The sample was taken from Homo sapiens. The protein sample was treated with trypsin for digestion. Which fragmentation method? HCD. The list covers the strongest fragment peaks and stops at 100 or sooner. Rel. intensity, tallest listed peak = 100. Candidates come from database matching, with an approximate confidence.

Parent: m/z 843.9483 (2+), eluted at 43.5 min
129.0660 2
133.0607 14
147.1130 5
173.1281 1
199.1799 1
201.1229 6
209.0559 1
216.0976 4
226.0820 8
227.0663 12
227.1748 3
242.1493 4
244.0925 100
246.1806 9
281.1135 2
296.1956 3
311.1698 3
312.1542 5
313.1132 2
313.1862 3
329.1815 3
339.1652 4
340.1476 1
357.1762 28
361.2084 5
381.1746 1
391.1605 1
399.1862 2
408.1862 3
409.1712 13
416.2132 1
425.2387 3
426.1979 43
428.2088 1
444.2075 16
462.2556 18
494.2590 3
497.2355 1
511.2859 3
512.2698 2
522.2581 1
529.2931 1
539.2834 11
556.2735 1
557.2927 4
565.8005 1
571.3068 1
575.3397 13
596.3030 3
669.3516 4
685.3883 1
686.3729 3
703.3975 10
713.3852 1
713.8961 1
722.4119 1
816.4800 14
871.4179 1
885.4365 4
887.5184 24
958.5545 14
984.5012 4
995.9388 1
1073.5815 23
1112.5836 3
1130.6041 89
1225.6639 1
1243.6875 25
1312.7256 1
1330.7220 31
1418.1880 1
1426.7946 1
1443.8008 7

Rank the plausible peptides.
DQLSLGN[+0.9840]AALQITDVK
Estimated confidence: firm, 99%

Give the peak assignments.
ion	m/z
y_1	147.1130
int. LS-CO	173.1281
int. LS	201.1229
a_2	216.0976
b_2-H2O	226.0820
b_2-NH3	227.0663
int. QL	242.1493
b_2	244.0925
y_2	246.1806
int. ALQ	313.1862
a_3	329.1815
b_3-H2O	339.1652
b_3-NH3	340.1476
b_3	357.1762
y_3	361.2084
a_4	416.2132
b_4-H2O	426.1979
b_4	444.2075
y_4	462.2556
b_5-H2O	539.2834
b_5	557.2927
y_11^2	565.8005
y_5	575.3397
b_6-H2O	596.3030
y_6-H2O	685.3883
y_6-NH3	686.3729
y_6	703.3975
y_14-NH3^2	713.8961
y_14^2	722.4119
y_7	816.4800
b_9	871.4179
y_8	887.5184
y_9	958.5545
b_10	984.5012
y_10	1073.5815
y_11-H2O	1112.5836
y_11	1130.6041
y_12	1243.6875
y_13	1330.7220
y_14	1443.8008

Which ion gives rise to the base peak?
The peak at m/z 244.0925 is the ion b_2, which here means the first 2 residues (DQ), charge 1+.

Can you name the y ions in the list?
y1, y2, y3, y4, y5, y6, y7, y8, y9, y10, y11, y12, y13 and y14.

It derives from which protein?
Programmed cell death 1 ligand 1 (CD274, Q9NZQ7), residues 90 to 105.